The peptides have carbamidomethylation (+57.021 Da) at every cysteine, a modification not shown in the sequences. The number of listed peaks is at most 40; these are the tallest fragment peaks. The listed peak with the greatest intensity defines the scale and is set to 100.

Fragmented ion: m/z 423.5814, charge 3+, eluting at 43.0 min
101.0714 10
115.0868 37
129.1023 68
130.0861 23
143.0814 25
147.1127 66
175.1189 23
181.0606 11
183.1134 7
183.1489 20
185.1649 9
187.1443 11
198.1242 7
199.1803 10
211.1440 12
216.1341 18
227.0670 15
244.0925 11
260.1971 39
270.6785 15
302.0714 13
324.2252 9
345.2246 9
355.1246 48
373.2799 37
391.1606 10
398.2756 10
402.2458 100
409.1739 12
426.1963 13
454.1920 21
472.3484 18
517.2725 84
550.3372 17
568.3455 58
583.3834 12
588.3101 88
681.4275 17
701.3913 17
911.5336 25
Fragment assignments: 175.12: y1 +R, 345.22: y3 +GI, 402.25: y4 +G, 517.27: y5 +D, 588.31: y6 +A, 701.39: y7 +I, 911.53: y9 +PI, 143.08: b2 +AA, 568.35: b6, 681.43: b7 +I, 550.34: b6-H2O, 115.09: a2, 183.15: int PI-CO, 198.12: int SK-H2O, 211.14: int PI, 216.13: int SK, 244.09: int ADG, 324.23: int PII
Proposed peptide: AASKPIIADGGIR - 0.99
PTMs: none; Calculated monoisotopic mass: 1267.7248 Da; Error: -1.9 ppm; Share of listed intensity explained: 55%; Bond coverage: 8 of 12; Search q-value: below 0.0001; Observed mass: 1267.722 Da; Order not shown by the fragments: S3-K4, P5-I6, G11-I12

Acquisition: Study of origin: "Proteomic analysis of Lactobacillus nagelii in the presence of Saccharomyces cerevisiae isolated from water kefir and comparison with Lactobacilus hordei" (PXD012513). Recorded for this sample: organism: Liquorilactobacillus hordei; strain: TMW 1.1822; material: whole culture cells; treatment: none (single culture); time: 10 hour; medium: water kefir medium. The protease used was trypsin. Instrument: Q Exactive HF, HCD.